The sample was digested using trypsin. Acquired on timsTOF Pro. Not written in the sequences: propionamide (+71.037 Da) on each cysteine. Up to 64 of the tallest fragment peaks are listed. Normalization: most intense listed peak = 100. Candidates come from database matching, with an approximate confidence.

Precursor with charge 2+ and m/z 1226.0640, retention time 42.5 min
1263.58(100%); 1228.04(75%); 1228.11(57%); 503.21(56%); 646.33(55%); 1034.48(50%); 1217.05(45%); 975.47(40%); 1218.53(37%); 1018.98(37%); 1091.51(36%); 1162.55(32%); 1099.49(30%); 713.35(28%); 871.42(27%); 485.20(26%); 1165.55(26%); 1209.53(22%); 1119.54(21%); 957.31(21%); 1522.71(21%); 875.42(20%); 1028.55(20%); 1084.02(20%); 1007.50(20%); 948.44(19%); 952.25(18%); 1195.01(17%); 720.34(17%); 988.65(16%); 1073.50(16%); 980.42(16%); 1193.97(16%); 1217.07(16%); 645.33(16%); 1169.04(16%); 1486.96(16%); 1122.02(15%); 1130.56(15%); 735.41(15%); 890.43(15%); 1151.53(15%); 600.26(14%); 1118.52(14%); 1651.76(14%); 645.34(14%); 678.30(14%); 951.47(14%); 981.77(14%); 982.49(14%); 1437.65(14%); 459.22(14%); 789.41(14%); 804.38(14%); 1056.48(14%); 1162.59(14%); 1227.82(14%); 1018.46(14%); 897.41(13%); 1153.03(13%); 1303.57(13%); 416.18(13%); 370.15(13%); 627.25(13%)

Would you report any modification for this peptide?
No, there is none to report.

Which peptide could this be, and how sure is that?
NTAESPISESTATAGSGSSANLDAGR - 99%

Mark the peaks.
ion	m/z
y(6)	645.33
y(9)	890.43
y(11)	1034.48
y(12)	1091.51
y(13)	1162.55
y(14)	1263.58
y(17)	1522.71
y(18)	1651.76
y(22)++	1018.46
y(24)++	1118.52
y(25)++	1169.04
b(4)	416.18
b(5)	503.21
b(6)	600.26
b(7)	713.35
y(12)-H2O	1073.50
b(5)-H2O	485.20
b(11)-H2O	1099.49
prec-H2O++	1217.05

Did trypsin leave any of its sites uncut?
Count: 0.

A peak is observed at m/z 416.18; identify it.
The m/z 416.18 peak is b(4), meaning the first 4 residues (NTAE), charge 1+.